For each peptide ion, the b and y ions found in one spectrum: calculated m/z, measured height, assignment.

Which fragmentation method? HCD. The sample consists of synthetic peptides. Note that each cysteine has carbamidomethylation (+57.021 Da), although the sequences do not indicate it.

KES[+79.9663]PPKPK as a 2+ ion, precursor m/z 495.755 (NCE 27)
147.113	6	y1
244.166	52	y2
258.145	14	b2
372.261	3	y3
422.702	9	b7++
425.143	29	b3
431.707	3	y7++
469.313	3	y4
566.366	100	y5
619.249	2	b5
733.364	15	y6
747.344	34	b6
844.396	6	b7
862.407	22	y7

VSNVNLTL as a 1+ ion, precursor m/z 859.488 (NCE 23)
233.150	4	y2
301.151	12	b3
400.219	6	b4
460.277	22	y4
514.262	37	b5
559.345	12	y5
627.346	100	b6
728.394	67	b7

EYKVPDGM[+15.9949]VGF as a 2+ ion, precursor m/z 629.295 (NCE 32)
166.086	100	y1
223.108	91	y2
293.113	6	b2
322.176	16	y3
421.208	11	b3
468.710	6	b8++
469.212	5	y4
520.277	47	b4
617.329	2	b5
738.313	36	y7
789.378	14	b7
936.413	25	b8
965.476	9	y9

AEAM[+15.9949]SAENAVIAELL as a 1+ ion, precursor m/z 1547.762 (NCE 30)
201.087	7	b2
272.124	13	b3
419.159	16	b4
506.192	20	b5
577.229	21	b6
706.271	24	b7
820.314	29	b8
891.351	100	b9
990.420	39	b10
1103.504	16	b11
1174.541	7	b12
1303.583	6	b13

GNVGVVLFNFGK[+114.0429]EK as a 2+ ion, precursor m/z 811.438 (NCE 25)
147.113	4	y1
172.072	18	b2
271.140	11	b3
276.155	6	y2
328.162	22	b4
427.230	43	b5
518.293	5	y3
526.298	20	b6
548.793	2	y8++
575.315	17	y4
598.327	5	y9++
639.382	15	b7
647.861	5	y10++
676.372	17	y11++
722.383	16	y5
725.906	17	y12++
782.928	3	y13++
786.451	6	b8
836.426	41	y6
900.494	2	b9
983.495	80	y7
1047.562	3	b10
1096.579	87	y8
1195.647	100	y9
1294.715	11	y10
1346.722	3	b12
1351.737	25	y11
1450.805	1	y12
1475.764	3	b13

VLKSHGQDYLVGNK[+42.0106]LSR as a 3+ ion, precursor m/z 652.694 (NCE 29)
175.119	10	y1
213.160	15	b2
262.151	10	y2
375.235	10	y3
408.240	14	y7++
433.230	13	b8++
514.762	26	b9++
545.341	4	y4
571.304	34	b10++
620.838	14	b11++
659.383	19	y5
716.405	100	y6
815.473	67	y7
865.453	5	b8
872.460	19	y15++
928.557	16	y8
1028.516	16	b9
1091.621	4	y9
1141.600	15	b10

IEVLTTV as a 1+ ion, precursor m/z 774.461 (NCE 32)
219.134	13	y2
243.134	100	b2
320.182	6	y3
342.202	79	b3
433.266	2	y4
455.286	8	b4
556.334	4	b5

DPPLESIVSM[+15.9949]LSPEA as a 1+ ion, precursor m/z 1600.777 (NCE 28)
316.150	19	y3
423.224	11	b4
552.266	14	b5
639.298	14	b6
750.334	14	y7
752.383	14	b7
849.402	8	y8
851.451	100	b8
938.483	46	b9
1049.518	14	y10
1085.518	30	b10
1198.602	51	b11
1285.634	68	b12

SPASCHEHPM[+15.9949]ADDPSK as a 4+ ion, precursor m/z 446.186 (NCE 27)
147.113	11	y1
185.092	12	b2
234.145	11	y2
256.129	3	b3
331.198	100	y3
384.152	2	b10+++
438.692	56	y8++
446.173	14	b12+++
453.680	14	b8++
480.527	2	y12+++
484.515	7	b13+++
509.538	7	y13+++
533.217	30	y14+++
561.251	2	y5
565.568	33	y15+++
571.743	3	y10++
575.724	2	b10++
632.289	7	y6
640.272	4	y11++
668.756	4	b12++
720.288	3	y12++
726.269	9	b13++
763.804	7	y13++
769.293	4	b7
774.796	1	b14++
779.324	2	y7
799.322	4	y14++
876.377	3	y8
906.352	2	b8